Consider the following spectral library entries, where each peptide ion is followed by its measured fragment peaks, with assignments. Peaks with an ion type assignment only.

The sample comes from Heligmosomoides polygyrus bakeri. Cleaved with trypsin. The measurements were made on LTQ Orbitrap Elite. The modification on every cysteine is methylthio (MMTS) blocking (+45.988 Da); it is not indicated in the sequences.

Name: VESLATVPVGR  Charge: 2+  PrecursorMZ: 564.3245
102.05 | 32 (E immonium)
201.12 | 662 (a_2)
217.08 | 34 (internal ES)
229.12 | 644 (b_2)
232.14 | 34 (y_2)
254.15 | 42 (internal PVG)
272.16 | 60 (internal SLA)
298.14 | 255 (b_3-H2O)
312.16 | 72 (internal ESL-H2O)
316.15 | 371 (b_3)
330.17 | 48 (internal ESL)
373.21 | 36 (internal SLAT)
397.75 | 14 (y_8-H2O^2)
411.23 | 133 (b_4-H2O)
428.26 | 741 (y_4)
441.27 | 59 (y_9-H2O^2)
472.28 | 36 (a_5)
482.26 | 25 (b_5-H2O)
500.27 | 26 (b_5)
505.79 | 18 (y_10-H2O^2)
527.33 | 240 (y_5)
555.32 | 37 (p-H2O^2)
583.31 | 62 (b_6-H2O)
601.32 | 14 (b_6)
610.37 | 13 (y_6-H2O)
628.38 | 784 (y_6)
681.40 | 71 (y_7-H2O)
699.42 | 999 (y_7)
794.49 | 17 (y_8-H2O)
812.50 | 227 (y_8)
881.52 | 77 (y_9-H2O)
899.53 | 998 (y_9)
1010.56 | 39 (y_10-H2O)
1028.57 | 112 (y_10)
Confidence in the match: almost certain

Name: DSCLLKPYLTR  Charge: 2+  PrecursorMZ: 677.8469
136.08 | 26 (Y immonium)
203.07 | 88 (b_2)
242.18 | 113 (internal LK)
259.14 | 15 (y_2-NH3)
276.16 | 23 (y_2)
325.19 | 20 (y_5^2)
334.05 | 329 (b_3-H2O)
352.06 | 447 (b_3)
389.23 | 87 (y_6^2)
437.15 | 89 (a_4)
445.78 | 24 (y_7^2)
447.14 | 26 (b_4-H2O)
465.15 | 357 (b_4)
502.32 | 70 (y_8^2)
552.31 | 24 (y_4)
560.22 | 14 (b_5-H2O)
576.82 | 118 (y_9^2)
578.23 | 73 (b_5)
620.33 | 154 (y_10^2)
649.37 | 999 (y_5)
668.84 | 97 (p-H2O^2)
760.44 | 16 (y_6-NH3)
777.46 | 481 (y_6)
890.55 | 348 (y_7)
1003.63 | 67 (y_8)
1152.63 | 28 (y_9)
Confidence in the match: almost certain

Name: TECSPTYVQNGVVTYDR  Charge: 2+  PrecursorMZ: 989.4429
171.11 | 37 (internal PT-CO)
175.12 | 158 (y_1)
185.09 | 40 (internal SP)
199.11 | 77 (internal PT)
203.10 | 200 (a_2)
231.10 | 561 (b_2)
290.15 | 112 (y_2)
380.09 | 220 (b_3)
435.14 | 38 (internal CSPT)
439.13 | 51 (a_4)
453.21 | 138 (y_3)
467.13 | 141 (b_4)
546.17 | 40 (b_5-H2O)
554.26 | 417 (y_4)
589.30 | 56 (internal PTYVQ)
647.22 | 49 (b_6-H2O)
653.32 | 353 (y_5)
665.23 | 53 (b_6)
747.37 | 130 (y_13-H2O^2)
756.38 | 746 (y_13^2)
828.29 | 102 (b_7)
906.43 | 38 (y_8-NH3)
909.35 | 97 (b_8-H2O)
923.46 | 449 (y_8)
927.36 | 92 (b_8)
1034.49 | 128 (y_9-NH3)
1051.52 | 999 (y_9)
1150.58 | 802 (y_10)
1296.63 | 40 (y_11-NH3)
1313.65 | 393 (y_11)
1414.70 | 186 (y_12)
1493.73 | 61 (y_13-H2O)
1511.75 | 782 (y_13)
1598.79 | 124 (y_14)
1747.79 | 77 (y_15)
Confidence in the match: highly likely

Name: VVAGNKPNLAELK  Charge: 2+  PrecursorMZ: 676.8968
102.05 | 65 (E immonium)
147.11 | 334 (y_1)
171.15 | 632 (a_2)
199.14 | 521 (b_2)
260.20 | 386 (y_2)
270.18 | 70 (b_3)
441.25 | 58 (b_5)
542.31 | 157 (y_10^2)
577.83 | 999 (y_11^2)
627.36 | 430 (y_12^2)
784.46 | 767 (y_7)
912.55 | 117 (y_8)
1083.61 | 239 (y_10)
1093.60 | 259 (b_11)
1154.65 | 630 (y_11)
Confidence in the match: almost certain